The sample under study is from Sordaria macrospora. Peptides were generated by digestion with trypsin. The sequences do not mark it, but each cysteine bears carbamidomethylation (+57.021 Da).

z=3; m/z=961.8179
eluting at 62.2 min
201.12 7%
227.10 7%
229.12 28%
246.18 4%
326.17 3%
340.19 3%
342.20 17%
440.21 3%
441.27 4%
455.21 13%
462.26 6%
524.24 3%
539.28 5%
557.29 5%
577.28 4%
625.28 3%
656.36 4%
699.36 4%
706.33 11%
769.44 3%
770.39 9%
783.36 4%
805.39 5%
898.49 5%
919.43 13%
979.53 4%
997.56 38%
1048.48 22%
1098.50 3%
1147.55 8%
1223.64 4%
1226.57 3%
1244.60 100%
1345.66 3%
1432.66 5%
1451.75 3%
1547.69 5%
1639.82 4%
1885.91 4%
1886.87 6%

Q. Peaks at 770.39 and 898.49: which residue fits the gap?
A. The gap is 128.10, which matches lysine (K), residue mass 128.09.

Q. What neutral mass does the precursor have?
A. The value is 2882.432 Da, the product of (m/z − 1.00728) and 3.

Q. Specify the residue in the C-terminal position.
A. Residue: lysine (K).

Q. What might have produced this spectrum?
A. VEIVEEAKVPEIDSTPVENVEDSEVK
Reliability: 0.99

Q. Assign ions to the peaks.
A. {"201.12": "a2", "227.10": "int PE", "229.12": "b2", "246.18": "y2", "326.17": "int VPE", "340.19": "int PEI", "342.20": "b3", "440.21": "int PVEN", "441.27": "b4", "455.21": "int PEID", "462.26": "y4", "539.28": "int PVENV", "577.28": "y5", "699.36": "b6", "706.33": "y6", "770.39": "b7", "805.39": "y7", "898.49": "b8", "919.43": "y8", "979.53": "b9-18", "997.56": "b9", "1048.48": "y9", "1147.55": "y10", "1223.64": "b11", "1226.57": "y11-18", "1244.60": "y11", "1345.66": "y12", "1432.66": "y13", "1451.75": "b13", "1547.69": "y14", "1886.87": "y17"}

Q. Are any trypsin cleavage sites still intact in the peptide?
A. The count is 1, after K8.